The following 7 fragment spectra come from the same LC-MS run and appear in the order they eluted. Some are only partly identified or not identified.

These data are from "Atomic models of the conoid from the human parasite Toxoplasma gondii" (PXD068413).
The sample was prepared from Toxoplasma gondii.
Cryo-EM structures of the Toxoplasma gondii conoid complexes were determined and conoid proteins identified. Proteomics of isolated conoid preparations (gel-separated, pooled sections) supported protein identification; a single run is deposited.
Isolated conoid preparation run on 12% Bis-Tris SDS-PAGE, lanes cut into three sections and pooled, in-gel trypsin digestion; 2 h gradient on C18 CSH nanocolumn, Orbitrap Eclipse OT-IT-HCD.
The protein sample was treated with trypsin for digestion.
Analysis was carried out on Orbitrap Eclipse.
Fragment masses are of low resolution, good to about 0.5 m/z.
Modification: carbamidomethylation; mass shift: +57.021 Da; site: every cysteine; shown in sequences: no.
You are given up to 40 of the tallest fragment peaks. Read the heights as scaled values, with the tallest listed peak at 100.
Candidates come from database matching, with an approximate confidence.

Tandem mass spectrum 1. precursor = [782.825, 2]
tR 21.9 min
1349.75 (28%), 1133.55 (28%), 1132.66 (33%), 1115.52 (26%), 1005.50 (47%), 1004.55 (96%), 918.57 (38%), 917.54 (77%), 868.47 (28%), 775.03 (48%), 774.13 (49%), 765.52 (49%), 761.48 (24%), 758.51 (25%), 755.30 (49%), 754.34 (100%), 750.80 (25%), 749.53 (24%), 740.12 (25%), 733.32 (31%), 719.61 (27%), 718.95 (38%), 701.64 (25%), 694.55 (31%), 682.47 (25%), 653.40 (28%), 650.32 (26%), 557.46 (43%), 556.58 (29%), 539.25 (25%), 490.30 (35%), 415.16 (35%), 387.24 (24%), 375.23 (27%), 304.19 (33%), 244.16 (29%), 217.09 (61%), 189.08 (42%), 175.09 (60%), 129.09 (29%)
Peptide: SESEQSYTYDAER - 99%
Peak labels: y6 (754.34); y8 (1004.55); y7 (917.54); b2 (217.09); y1 (175.09); precursor-H2O²⁺ (774.13); y6+i (755.30); y8+i (1005.50); a2 (189.08); y7+i (918.57); y4 (490.30); b4-H2O (415.16); y2 or b3 (304.19); y9 (1132.66); y5 (653.40); y9+i (1133.55); y3 (375.23); y9-NH3 (1115.52)

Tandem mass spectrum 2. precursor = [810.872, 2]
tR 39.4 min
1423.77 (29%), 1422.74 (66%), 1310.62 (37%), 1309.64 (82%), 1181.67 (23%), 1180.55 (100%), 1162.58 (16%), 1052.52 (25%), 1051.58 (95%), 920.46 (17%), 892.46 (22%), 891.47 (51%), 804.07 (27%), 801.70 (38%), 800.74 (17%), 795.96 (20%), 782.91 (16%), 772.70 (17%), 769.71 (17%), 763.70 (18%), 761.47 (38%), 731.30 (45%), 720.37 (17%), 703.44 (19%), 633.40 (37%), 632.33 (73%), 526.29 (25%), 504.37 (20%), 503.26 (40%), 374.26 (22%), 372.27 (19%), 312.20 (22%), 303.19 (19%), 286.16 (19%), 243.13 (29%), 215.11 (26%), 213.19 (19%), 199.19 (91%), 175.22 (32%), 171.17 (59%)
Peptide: VVLEECCVEEAQR - 99%
Peak labels: y9 (1180.55); y8 (1051.58); b2 (199.19); y10 (1309.64); y5 (632.33); y11 (1422.74); a2 (171.17); y7 (891.47); y6 (731.30); y4 (503.26); precursor-H2O²⁺ (801.70); y12²⁺ (761.47); y5+i (633.40); y10+i (1310.62); y1 (175.22); y11+i (1423.77); y8²⁺ (526.29); y8+i (1052.52); y9+i (1181.67); b3 (312.20); y7+i (892.46); y3 (374.26); y2 (303.19); y2-NH3 (286.16); y9-H2O (1162.58)

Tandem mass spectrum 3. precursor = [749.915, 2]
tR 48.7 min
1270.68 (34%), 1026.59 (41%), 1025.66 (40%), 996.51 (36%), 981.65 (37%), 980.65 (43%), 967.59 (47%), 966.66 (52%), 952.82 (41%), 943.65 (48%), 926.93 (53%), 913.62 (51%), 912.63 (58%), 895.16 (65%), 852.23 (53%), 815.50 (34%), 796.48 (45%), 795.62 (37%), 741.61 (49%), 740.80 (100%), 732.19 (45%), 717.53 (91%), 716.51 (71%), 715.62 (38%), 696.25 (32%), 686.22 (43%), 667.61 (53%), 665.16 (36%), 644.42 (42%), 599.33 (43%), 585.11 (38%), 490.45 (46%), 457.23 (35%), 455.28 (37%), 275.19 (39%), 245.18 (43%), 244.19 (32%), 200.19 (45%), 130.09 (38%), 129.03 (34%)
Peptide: EREALLAELQAQK - 55% / PKTEVQVMGGARPK selected as M+1 - 5%
Peak labels (best match): precursor-H2O²⁺ (740.80); y6 (716.51); b8 (912.63); b5 (599.33); b9 (1025.66); y2 (275.19)

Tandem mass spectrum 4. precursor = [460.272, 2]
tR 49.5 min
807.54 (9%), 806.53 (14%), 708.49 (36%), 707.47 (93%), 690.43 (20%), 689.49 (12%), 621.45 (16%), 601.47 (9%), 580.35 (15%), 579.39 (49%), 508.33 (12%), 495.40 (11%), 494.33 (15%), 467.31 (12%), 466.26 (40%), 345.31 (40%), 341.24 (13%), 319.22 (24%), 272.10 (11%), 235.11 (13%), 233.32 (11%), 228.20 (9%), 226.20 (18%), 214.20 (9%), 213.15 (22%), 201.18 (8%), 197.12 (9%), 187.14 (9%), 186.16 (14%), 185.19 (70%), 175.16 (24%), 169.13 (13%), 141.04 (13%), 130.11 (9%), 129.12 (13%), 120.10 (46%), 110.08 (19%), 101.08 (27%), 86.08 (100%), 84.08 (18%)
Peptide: LVQLFGSR - 99%
Peak labels: y6 (707.47); a2 (185.19); y5 (579.39); F immonium (120.10); y4 (466.26); y6+i (708.49); y1 (175.16); y3 (319.22); b2 (213.15); y6-NH3 (690.43); y5+i (580.35); y7 (806.53); b3 (341.24); y4+i (467.31); b5 (601.47); y7+i (807.54)

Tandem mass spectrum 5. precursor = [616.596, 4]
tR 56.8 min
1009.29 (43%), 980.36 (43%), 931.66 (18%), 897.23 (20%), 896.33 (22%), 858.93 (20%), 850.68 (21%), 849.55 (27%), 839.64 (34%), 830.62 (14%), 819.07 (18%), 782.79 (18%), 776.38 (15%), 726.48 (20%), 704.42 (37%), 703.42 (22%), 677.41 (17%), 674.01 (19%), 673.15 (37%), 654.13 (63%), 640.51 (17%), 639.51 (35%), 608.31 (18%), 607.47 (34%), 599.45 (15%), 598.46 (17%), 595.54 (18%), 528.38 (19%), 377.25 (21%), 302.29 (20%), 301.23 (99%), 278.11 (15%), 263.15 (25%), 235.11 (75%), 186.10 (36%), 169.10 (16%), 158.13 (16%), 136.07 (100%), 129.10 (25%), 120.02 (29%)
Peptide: VYNAGPALNLEDKTKPLPAAVPGK - 90%
Peak labels: Y immonium (136.07); y3 (301.23); a2 (235.11); y19³⁺ (654.13); y19²⁺ (980.36); y20³⁺ (673.15); y2-H2O (186.10); y7 (639.51); y16²⁺ (839.64); y9 (849.55); b2 (263.15); y1-H2O (129.10); y17²⁺ (896.33); b3 (377.25); y18²⁺ (931.66); y7+i (640.51); y16-H2O²⁺ (830.62)

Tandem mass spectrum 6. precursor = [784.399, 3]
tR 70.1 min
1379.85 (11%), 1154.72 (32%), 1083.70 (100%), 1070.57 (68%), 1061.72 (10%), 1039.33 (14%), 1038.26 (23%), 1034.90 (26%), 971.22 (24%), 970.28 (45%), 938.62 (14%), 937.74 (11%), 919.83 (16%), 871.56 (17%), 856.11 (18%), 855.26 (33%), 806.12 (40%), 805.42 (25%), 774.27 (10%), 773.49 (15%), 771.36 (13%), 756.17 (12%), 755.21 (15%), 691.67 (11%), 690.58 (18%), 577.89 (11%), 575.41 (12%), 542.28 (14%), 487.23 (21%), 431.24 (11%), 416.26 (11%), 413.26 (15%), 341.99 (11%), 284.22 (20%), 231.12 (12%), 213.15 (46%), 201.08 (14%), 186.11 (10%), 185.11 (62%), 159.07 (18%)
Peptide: VLAETEVTEGDESM[+15.9949]LRPFLAK - 99%
Peak labels: a2 (185.11); b2 (213.15); y17²⁺ (970.28); y15²⁺ (855.26); y18²⁺ (1034.90); y14²⁺ (805.42); b3 (284.22); y12²⁺ (690.58); y16²⁺ (919.83); y13²⁺ (755.21); b4 (413.26); y2-NH3 (201.08); y5 (575.41); y12 (1379.85); b17²⁺ (937.74)

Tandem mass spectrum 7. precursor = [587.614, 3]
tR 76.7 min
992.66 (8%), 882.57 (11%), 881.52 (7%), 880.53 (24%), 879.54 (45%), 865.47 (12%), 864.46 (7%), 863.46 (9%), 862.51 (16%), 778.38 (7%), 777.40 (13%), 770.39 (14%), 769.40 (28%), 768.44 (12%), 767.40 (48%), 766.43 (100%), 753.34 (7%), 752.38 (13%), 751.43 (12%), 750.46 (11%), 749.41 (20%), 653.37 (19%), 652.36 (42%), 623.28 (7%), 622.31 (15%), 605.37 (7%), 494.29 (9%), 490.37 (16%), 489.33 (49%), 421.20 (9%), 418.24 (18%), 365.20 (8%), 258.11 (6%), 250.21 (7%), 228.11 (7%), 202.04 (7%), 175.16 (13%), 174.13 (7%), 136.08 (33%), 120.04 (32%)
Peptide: NSYEQFLINYANER - 99%
Peak labels: y6 (766.43); y4 (489.33); y6+i (767.40); y7 (879.54); y5 (652.36); Y immonium (136.08); F immonium (120.04); b6 (769.40); y7+i (880.53); y6-NH3 (749.41); y5+i (653.37); y3 (418.24); y4+i (490.37); y7-NH3 (862.51); b5 (622.31); b6+i (770.39); b6-NH3 (752.38); y1 (175.16); b6-H2O (751.43); b7-NH3 (865.47); y6-NH3+i (750.46); b7 (882.57); y7-NH3+i (863.46); b4 (494.29); y8 (992.66); b3 (365.20); b2 (202.04); b6-NH3+i (753.34); b5-NH3 (605.37); b5+i (623.28); a2 (174.13)